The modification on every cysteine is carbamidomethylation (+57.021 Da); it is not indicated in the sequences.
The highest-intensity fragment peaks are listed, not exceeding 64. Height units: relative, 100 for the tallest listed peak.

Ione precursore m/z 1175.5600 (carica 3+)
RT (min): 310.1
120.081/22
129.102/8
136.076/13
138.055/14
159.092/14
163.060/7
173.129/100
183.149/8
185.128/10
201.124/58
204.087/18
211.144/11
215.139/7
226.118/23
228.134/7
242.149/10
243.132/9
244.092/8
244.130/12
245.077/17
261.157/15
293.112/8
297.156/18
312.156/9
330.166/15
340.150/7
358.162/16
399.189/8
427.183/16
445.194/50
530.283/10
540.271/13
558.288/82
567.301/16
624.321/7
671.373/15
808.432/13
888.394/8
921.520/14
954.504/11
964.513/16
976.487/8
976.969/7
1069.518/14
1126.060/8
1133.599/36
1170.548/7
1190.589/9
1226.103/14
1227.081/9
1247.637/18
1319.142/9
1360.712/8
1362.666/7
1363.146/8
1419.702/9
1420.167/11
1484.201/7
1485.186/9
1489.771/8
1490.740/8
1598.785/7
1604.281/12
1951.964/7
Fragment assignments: y2 at 261.157, y6 at 671.373, y7 at 808.432, y8 at 921.520, y10 at 1133.599, y10++ at 567.301, y11 at 1247.637, y11++ at 624.321, y12 at 1360.712, y13 at 1489.771, y17 at 1951.964, y17++ at 976.487, y18++ at 1069.518, y19++ at 1126.060, y20++ at 1190.589, y21++ at 1226.103, y22++ at 1319.142, y23++ at 1362.666, b2 at 201.124, b3 at 330.166, b4 at 445.194, b8 at 888.394, b25++ at 1484.201, y1-H2O at 129.102, y2-NH3 at 244.130, b3-H2O at 312.156, b4-H2O at 427.183, b5-H2O at 540.271, a2 at 173.129, int LP-CO at 183.149, int LP at 211.144, int IE-CO at 215.139, int LN at 228.134, int IE at 243.132, int EN at 244.092, int ED at 245.077, int IED-H2O at 340.150, int IED at 358.162, imm(F) at 120.081, imm(W) at 159.092
Peptide: SIEDIENSWAELWNSNFELNPDLHLPAENK, 99%
Molecular formula: C157H230N40O53 | Monoisotopic mass: 3523.6532 Da | Intensity explained: 66% | Backbone bonds with an ion: 19 of 29 | Observed mass: 3523.658 Da

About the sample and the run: Sample origin: Homo sapiens. Conditions of this sample: material: cells. The fragmentation method was HCD.